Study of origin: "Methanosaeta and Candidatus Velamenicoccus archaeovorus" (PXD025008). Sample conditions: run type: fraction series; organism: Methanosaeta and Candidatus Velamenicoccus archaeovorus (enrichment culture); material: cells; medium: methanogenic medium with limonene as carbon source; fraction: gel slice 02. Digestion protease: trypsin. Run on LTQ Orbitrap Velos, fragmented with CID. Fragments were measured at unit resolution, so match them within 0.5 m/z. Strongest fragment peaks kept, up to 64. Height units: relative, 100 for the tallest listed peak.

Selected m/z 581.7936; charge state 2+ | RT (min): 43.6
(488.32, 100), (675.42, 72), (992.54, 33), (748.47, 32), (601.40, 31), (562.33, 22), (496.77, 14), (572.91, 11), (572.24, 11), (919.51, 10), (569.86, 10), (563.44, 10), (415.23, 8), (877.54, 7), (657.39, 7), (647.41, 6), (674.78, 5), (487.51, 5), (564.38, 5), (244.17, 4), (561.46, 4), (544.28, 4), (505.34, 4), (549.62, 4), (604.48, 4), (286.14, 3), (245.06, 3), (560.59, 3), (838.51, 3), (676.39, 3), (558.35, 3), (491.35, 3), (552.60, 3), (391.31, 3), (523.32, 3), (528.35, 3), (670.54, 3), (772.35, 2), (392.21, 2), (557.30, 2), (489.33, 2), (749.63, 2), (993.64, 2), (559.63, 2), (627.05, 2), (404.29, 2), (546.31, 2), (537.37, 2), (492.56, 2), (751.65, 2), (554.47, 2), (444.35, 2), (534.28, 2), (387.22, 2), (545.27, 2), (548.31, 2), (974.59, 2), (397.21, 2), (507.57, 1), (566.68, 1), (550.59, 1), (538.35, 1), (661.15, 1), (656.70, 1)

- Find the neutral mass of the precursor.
  1161.573 Da. Working: subtract the proton mass 1.00728 from the m/z, then multiply by 2.

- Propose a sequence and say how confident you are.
  1. AVDEFIPM(+15.99)PK | 0.99

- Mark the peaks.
  y2 = 244.17 | b3 = 286.14 | y3 = 391.31 | b4 = 415.23 | y4 = 488.32 | y4 isotope = 489.33 | y8++ = 496.77 | b5-H2O = 544.28 | b5-H2O isotope = 545.27 | y9++ = 546.31 | b5 = 562.33 | b5 isotope = 563.44 | parent-H2O++ = 572.91 | y5 = 601.40 | a6 = 647.41 | b6-H2O = 657.39 | b6 = 675.42 | b6 isotope = 676.39 | y6 = 748.47 | y6 isotope = 749.63 | b7 = 772.35 | y7 = 877.54 | b8 = 919.51 | y8 = 992.54 | y8 isotope = 993.64

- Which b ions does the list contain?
  b3, b4, b5, b6, b7 and b8.

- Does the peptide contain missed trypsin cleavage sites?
  Count: 0.